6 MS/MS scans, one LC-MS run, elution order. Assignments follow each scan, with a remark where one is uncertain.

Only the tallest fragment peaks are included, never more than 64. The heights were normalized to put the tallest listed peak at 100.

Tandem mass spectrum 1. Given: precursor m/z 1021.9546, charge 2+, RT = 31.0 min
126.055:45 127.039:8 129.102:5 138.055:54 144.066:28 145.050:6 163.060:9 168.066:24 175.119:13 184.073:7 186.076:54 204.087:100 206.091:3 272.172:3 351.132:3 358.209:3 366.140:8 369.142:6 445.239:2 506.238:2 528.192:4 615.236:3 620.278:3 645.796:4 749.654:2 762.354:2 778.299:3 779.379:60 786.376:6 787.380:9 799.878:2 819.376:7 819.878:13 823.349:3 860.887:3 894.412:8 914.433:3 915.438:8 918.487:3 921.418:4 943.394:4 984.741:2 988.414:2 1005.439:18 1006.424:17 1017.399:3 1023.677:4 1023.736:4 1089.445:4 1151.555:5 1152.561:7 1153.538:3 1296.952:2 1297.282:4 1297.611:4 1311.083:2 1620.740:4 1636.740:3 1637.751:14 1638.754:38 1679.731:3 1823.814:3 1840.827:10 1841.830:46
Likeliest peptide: no reliable match

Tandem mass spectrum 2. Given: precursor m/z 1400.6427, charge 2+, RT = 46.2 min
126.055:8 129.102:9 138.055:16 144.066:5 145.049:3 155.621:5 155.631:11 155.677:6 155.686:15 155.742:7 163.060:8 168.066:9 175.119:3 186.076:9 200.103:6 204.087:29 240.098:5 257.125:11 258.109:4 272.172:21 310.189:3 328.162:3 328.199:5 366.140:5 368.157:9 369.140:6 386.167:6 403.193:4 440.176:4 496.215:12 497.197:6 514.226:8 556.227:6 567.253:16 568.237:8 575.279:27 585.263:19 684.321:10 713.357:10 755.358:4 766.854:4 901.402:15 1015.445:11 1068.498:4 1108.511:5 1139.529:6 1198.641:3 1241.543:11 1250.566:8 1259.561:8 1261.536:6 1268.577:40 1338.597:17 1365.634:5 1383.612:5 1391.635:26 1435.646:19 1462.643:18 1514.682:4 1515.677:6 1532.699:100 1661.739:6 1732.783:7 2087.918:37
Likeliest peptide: not identified

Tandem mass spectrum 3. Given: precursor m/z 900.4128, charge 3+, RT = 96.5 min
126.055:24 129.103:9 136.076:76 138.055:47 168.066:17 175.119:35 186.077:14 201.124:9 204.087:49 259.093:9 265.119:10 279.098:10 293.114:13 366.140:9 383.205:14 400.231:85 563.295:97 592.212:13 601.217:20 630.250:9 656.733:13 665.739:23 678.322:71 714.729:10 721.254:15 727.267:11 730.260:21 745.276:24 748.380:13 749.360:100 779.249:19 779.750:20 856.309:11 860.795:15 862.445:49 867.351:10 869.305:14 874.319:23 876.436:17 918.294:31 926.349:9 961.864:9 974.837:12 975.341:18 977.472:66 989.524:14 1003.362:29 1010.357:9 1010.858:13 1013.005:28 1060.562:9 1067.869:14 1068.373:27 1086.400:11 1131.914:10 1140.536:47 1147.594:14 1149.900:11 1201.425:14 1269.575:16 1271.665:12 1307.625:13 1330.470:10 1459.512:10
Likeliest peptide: no peptide assigned

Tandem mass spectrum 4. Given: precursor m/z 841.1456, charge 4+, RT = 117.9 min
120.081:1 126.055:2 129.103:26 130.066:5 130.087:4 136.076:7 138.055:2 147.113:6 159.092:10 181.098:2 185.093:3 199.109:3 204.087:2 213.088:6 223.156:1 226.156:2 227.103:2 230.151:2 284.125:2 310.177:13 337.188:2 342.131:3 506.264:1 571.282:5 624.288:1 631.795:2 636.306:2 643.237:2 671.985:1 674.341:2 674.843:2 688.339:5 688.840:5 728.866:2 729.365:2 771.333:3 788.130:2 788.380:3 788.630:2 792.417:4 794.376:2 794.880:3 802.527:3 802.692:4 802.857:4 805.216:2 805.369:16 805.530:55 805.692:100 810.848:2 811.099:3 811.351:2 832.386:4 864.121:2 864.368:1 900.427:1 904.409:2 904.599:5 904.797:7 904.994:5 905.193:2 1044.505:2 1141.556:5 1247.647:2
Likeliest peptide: none found

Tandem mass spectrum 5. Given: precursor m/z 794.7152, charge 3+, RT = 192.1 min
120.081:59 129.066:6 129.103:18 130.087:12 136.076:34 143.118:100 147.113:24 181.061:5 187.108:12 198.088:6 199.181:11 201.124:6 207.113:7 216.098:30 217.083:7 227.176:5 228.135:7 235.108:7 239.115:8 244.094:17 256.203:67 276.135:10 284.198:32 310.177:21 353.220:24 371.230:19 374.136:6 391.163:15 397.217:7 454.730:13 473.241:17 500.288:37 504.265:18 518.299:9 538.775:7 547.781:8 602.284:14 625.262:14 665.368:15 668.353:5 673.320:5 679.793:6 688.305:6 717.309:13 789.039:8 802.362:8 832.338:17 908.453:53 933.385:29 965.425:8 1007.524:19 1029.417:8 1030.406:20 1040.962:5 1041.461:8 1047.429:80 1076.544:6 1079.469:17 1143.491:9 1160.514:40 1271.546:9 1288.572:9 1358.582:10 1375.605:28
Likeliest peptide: no confident match

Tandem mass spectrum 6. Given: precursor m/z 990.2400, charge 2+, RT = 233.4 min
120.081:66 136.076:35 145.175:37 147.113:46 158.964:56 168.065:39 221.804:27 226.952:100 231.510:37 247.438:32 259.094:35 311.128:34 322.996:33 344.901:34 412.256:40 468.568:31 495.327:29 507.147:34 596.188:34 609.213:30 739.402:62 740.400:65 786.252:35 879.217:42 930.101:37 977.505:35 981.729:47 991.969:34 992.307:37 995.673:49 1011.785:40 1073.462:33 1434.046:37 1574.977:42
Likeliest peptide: unknown

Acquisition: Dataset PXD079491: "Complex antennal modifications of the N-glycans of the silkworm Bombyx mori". The biological material was derived from Bombyx mori. The study characterises the N-glycome and N-glycoproteome of the silkworm Bombyx mori larvae and pupae, including virus-susceptible and virus-resistant strains, and finds glucuronylated and phosphorylcholine-modified glycans. The deposited run is a HILIC-enriched tryptic glycopeptide sample used to identify which proteins carry these glycans. Recorded for this sample: extract: HILIC glycopeptide enrichment, trypsin in-solution digest. Proteins were subjected to digestion with trypsin. MS/MS on Q Exactive HF, fragmentation by HCD.